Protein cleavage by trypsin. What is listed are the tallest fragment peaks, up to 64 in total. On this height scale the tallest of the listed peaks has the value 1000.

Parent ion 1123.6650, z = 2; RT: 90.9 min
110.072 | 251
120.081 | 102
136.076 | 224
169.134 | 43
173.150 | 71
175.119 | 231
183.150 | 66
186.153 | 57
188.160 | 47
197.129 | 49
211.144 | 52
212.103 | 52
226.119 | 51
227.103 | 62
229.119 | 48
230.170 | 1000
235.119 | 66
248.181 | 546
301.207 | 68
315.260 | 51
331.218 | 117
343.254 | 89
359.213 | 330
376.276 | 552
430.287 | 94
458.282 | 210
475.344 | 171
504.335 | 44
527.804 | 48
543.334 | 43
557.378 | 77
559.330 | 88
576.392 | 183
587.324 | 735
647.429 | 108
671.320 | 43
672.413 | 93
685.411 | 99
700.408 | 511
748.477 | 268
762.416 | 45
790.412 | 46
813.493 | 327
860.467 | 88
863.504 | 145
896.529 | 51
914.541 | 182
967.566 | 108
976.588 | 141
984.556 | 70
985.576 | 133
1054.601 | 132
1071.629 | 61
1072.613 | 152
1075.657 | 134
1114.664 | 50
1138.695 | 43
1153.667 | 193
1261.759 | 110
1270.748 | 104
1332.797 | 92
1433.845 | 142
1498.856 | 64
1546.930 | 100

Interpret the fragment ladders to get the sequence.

Precursor at m/z 1123.6650 and 2+, hence neutral mass 2245.315 Da.

The y-ion series, read from the C-terminus, with a start of 19.018 (water plus a proton):
y1 376.276: +357.258 = K(+229.16)
y2 475.344: +99.068 = V
y3 576.392: +101.048 = T
y4 647.429: +71.037 = A
y5 748.477: +101.048 = T
y6 863.504: +115.027 = D
y7 976.588: +113.084 = L/I
y8 1075.657: +99.069 = V
y10 1261.759: +186.102 = perhaps S + V (order unknown)
y11 1332.797: +71.038 = A
y12 1433.845: +101.048 = T
y13 1546.930: +113.085 = L/I
MH+ - last y ion: 699.39 = a gap, left open

b ladder, read from the N-terminal end, beginning with a proton (1.007):
b1 359.213: +358.206 = E with the terminal +229.16
b2 458.282: +99.069 = V
b3 587.324: +129.042 = E
b4 700.408: +113.084 = L/I
b5 813.493: +113.085 = L/I
b6 914.541: +101.048 = T
b7 985.576: +71.035 = A
b8 1072.613: +87.037 = S
b10 1270.748: +198.135 = maybe V + V
b12 1498.856: +228.108 = perhaps D + L/I, or E + V, or M + P (order unknown)

The complement of y 1075.657 lies 99.06 from b 1072.613: V

Peptide match [TMT6plex]-EVEIITASVVLDTATVK[TMT6plex]; calc. mass 2245.319 Da. Telling L from I takes more than these masses.

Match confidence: 99%
Explained peaks: {"229.119": "int(VE)", "230.170": "whole tag", "331.218": "a1", "359.213": "b1", "376.276": "y1", "430.287": "a2", "458.282": "b2", "475.344": "y2", "559.330": "a3", "576.392": "y3", "587.324": "b3", "647.429": "y4", "672.413": "a4", "700.408": "b4", "748.477": "y5", "813.493": "b5", "863.504": "y6", "896.529": "b6-H2O", "914.541": "b6", "967.566": "b7-H2O", "976.588": "y7", "985.576": "b7", "1054.601": "b8-H2O", "1072.613": "b8", "1075.657": "y8", "1114.664": "p-H2O(2+)", "1153.667": "b9-H2O", "1261.759": "y10", "1270.748": "b10", "1332.797": "y11", "1433.845": "y12", "1498.856": "b12", "1546.930": "y13"}